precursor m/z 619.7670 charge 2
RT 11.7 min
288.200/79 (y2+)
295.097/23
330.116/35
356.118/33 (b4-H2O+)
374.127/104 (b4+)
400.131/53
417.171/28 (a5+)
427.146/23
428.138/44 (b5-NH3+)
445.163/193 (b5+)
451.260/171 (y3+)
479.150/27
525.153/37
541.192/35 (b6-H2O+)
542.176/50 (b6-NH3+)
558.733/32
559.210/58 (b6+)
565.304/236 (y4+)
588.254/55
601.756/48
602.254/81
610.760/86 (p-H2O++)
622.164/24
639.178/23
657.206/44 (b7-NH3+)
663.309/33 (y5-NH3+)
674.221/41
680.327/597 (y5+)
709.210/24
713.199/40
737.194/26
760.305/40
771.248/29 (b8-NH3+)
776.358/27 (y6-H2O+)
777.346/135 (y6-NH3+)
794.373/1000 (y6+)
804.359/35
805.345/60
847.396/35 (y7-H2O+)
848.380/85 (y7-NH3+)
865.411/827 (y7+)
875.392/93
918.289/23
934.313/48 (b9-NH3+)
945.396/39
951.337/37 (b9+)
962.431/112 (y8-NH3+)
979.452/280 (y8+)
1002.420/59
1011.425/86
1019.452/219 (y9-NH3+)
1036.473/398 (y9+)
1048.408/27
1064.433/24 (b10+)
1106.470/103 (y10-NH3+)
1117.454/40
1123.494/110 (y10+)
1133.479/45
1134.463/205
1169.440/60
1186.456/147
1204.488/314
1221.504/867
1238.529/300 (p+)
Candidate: DSGNANDNYIR
Probability: 99%
Modified residues: none; Precursor error: -10.4 ppm; Matched intensity: 67%; Backbone bonds with an ion: 10 of 10; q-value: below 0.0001; Measured neutral mass: 1237.519 Da

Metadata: The sample was obtained from Periconia digitata. Sample details: strain: Y3 (CNCM I-4278); material: mycelium. Cleavage enzyme: trypsin. Acquired on timsTOF Pro.